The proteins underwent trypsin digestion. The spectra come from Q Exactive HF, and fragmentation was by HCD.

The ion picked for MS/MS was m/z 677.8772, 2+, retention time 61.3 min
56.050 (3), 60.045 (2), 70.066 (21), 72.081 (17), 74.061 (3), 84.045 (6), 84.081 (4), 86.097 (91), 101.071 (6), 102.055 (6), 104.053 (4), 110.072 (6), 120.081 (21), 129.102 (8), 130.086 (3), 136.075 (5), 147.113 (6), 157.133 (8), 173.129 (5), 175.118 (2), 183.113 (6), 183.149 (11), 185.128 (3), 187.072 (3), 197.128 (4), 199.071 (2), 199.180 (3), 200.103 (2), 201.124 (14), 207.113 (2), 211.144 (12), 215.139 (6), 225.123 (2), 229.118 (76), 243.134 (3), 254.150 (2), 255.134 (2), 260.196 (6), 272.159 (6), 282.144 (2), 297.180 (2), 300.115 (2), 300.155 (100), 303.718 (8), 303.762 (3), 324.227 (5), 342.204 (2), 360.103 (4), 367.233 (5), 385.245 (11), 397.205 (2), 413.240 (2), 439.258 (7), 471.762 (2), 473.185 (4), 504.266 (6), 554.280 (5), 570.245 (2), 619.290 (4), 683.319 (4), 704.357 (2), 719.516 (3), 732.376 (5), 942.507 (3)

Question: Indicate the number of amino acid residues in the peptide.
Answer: Length: 12 residues.

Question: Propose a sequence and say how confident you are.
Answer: LDALPLIDDEIK 0.99

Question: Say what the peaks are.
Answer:
y1	147.113
y2	260.196
y4	504.266
y5	619.290
y6	732.376
y8	942.507
y8 2+	471.762
b2	229.118
b3	300.155
b4	413.240
y1-H2O	129.102
y1-NH3	130.086
b3-H2O	282.144
a2	201.124
a3	272.159
a4	385.245
int AL-CO	157.133
int LP-CO	183.149
int AL	185.128
int DA	187.072
int LP	211.144
int EI-CO	215.139
int EI-H2O	225.123
int EI	243.134
int LPL	324.227
int LID	342.204
int DDE	360.103
int DALP	397.205
int PLID	439.258
int IDDE	473.185
int PLIDD	554.280
int PLIDDE	683.319
P immonium	70.066
E-H2O immonium	84.045
K-NH3 immonium	84.081
L/I immonium	86.097
E immonium	102.055

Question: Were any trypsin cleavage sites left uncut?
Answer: The peptide contains none.

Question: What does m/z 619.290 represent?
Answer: At m/z 619.290 the ion is y5, which denotes the last 5 residues (DDEIK), charge 1+.

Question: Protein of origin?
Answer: LysR family (LysR) (R53137_KAKDMLNK_00074, A0ABM9MLM0), residues 154 to 165; the same sequence is also encoded elsewhere (other genes: 1).

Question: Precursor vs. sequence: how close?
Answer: The calculated value is m/z 677.8769, and the resulting error is +0.5 ppm.